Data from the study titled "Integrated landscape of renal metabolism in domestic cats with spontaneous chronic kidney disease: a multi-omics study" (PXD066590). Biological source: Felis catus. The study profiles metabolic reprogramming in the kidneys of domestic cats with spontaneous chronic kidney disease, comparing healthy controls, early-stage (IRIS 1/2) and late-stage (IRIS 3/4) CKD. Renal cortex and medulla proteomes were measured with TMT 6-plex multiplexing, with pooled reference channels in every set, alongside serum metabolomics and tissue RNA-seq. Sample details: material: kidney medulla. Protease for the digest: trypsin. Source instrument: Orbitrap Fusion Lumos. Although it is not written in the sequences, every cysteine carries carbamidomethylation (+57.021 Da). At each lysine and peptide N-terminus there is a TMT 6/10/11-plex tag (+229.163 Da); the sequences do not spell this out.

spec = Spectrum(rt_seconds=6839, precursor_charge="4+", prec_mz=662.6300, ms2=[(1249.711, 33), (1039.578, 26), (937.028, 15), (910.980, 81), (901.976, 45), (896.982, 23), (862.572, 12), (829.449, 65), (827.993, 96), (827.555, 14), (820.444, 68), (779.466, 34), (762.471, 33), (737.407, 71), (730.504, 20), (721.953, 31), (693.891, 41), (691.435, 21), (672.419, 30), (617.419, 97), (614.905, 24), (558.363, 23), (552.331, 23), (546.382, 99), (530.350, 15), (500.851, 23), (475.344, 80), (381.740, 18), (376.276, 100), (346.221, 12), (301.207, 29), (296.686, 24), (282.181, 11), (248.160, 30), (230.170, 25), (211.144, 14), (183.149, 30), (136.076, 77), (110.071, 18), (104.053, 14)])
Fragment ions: 376.276 = y1+ +K, 475.344 = y2+ +V, 546.382 = y3+ +A, 617.419 = y4+ +A, 730.504 = y5+ +L, 827.555 = y6+ +P, 301.207 = b1+ +A, 691.435 = b5+, 762.471 = b6+ +A, 1039.578 = b8+ +YN, 1249.711 = b10+ +PI, 693.891 = b11++ +H, 737.407 = b12++ +S, 829.449 = b14++ +PS, 910.980 = b15++ +Y, 820.444 = b14-H2O++, 901.976 = b15-H2O++, 183.149 = internal-PI-CO, 211.144 = internal-PI, 282.181 = internal-PLA, 110.071 = Imm-H, 136.076 = Imm-Y, 230.170 = whole tag
Best hit: APPPVAYNPIHSPSYPLAAVK (confidence 99%)
Mods: only the fixed ones
Molecular formula: C120[13C]8H197N27[15N]2O31
Calculated monoisotopic mass: 2646.4939 Da
Precursor error: -1.1 ppm
Share of listed intensity explained: 71%
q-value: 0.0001
Protein: PDZ domain-containing protein (SYNPO2, A0ABI7XM53)
Protein positions: 919-939
Protein's organism: Felis catus
Measured neutral mass: 2646.491 Da
Stretches of unproven order: P2-V5, Y7-N8, P9-I10, P13-S14